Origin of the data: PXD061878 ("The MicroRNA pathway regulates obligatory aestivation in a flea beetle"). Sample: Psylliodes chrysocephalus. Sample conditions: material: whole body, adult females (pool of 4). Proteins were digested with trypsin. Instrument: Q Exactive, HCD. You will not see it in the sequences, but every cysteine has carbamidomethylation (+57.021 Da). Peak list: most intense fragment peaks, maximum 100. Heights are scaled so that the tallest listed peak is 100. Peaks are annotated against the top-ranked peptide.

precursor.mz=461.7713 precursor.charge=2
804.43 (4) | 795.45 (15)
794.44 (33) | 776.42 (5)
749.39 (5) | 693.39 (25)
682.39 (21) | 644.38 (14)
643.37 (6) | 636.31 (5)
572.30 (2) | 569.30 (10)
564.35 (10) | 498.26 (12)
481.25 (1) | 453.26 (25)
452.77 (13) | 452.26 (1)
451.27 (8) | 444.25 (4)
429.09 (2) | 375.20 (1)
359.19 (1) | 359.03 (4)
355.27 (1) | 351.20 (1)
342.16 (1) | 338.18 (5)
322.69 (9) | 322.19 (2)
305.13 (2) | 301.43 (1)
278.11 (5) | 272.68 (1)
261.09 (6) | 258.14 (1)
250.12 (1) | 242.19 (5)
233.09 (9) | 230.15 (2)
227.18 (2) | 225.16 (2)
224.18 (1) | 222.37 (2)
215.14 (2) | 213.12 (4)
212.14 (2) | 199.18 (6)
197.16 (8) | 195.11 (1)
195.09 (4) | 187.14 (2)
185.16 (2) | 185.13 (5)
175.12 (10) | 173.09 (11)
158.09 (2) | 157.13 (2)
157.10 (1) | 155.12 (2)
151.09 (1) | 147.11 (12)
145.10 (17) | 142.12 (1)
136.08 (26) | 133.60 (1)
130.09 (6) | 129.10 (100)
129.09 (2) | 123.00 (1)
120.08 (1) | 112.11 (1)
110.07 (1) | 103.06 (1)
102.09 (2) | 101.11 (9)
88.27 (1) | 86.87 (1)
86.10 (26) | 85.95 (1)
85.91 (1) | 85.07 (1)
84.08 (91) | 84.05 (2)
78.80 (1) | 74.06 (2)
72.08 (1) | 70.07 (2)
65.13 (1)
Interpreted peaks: 175.12: y1+ +R | 338.18: y2+ +Y | 451.27: y3+ +I | 564.35: y4+ +I | 693.39: y5+ +E | 794.44: y6+ +T | 230.15: b2+ +KT | 359.19: b3+ +E | 158.09: y1-NH3+ | 776.42: y6-H2O+ | 212.14: b2-H2O+ | 213.12: b2-NH3+ | 342.16: b3-NH3+ | 101.11: a1+ | 452.77: p-H2O++ | 453.26: p-NH3++ | 74.06: imm. T | 84.05: imm. E-H2O | 84.08: imm. K-NH3 | 86.10: imm. L/I | 136.08: imm. Y
Interpretation: KTEIIYR 99%
Calculated monoisotopic mass: 921.5284 Da; Explained intensity: 45%; Protein match: ADP/ATP translocase (PSYICH_LOCUS1589, A0A9P0G7R3); Neutral mass: 921.528 Da